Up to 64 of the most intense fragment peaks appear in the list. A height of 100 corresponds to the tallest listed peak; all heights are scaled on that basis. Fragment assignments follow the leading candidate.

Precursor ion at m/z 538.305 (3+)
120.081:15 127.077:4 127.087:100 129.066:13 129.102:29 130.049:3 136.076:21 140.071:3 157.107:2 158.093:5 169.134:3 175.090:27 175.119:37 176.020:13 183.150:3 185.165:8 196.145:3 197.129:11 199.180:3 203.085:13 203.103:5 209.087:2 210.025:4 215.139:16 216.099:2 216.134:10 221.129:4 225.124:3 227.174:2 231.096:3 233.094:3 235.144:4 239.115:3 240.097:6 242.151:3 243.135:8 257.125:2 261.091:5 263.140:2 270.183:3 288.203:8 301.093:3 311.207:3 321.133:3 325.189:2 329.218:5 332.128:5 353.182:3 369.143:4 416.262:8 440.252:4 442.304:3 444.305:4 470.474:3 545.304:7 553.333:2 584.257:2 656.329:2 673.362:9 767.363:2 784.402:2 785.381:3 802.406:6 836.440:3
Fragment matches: y1 +R (175.12); y2 +L (288.20); y3 +Q (416.26); y4 +E (545.30); y5 +Q (673.36); y6 +E (802.41); b2 +SK (216.13); b3 +I (329.22); b4 +I (442.30); y1-H2O (157.11); y1-NH3 (158.09); y6-H2O (784.40); y6-NH3 (785.38); b3-H2O (311.21); b5-NH3 (553.33)
Potential peptides:
- SKIIQQLEQEQLR 99%
From protein: Large ribosomal subunit protein bL19 (rplS, A0A081LSD1) | Location: 2-14 | Order taken from the database: S1-K2, Q5-L7

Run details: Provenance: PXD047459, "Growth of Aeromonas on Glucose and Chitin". Species in the dataset: Aeromonas bestiarum and Aeromonas rivuli. Experimental condition: strain: DSM 13956; material: culture supernatant (secretome); medium: M9 minimal medium with amorphous chitin 0.5 g/L. The protease used was trypsin. The instrument in this experiment was Q Exactive HF; ions were fragmented by HCD.